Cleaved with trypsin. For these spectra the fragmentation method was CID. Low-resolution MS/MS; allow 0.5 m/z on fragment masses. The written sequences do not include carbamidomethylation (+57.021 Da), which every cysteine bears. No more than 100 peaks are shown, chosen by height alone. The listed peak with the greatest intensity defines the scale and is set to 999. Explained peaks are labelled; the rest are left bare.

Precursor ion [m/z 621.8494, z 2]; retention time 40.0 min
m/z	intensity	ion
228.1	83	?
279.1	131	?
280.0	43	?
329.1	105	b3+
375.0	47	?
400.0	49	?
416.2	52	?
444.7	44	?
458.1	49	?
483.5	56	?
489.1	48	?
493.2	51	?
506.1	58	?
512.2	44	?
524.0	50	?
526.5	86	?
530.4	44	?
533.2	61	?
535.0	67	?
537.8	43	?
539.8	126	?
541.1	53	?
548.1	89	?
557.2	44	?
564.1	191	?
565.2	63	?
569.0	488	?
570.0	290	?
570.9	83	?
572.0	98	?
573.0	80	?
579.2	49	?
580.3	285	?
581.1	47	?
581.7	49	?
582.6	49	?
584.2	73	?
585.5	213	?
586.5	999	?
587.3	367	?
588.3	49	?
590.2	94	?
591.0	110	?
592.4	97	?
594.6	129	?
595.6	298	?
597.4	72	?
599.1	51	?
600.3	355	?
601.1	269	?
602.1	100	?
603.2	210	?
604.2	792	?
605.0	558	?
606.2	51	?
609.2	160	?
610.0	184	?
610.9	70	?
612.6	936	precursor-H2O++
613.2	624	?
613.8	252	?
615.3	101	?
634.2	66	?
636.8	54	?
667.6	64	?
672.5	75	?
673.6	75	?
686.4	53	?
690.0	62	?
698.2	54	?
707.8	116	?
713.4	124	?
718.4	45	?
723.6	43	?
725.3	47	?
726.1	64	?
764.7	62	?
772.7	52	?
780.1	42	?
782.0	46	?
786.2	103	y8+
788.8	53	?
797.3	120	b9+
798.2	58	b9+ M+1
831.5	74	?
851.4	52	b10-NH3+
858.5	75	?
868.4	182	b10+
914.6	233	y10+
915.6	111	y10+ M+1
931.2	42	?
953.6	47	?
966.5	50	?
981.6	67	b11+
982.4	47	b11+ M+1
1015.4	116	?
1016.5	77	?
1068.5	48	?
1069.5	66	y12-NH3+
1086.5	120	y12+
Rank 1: RGDAGGVLAAISR
How sure: 99%
Competing matches: nothing close
PTMs: none; Chemical formula: C51H91N19O17; Calculated monoisotopic mass: 1241.6840 Da; Bond coverage: 6 of 12; Order not shown by the fragments: G2-D3, A4-G5, G6-A9, S12-R13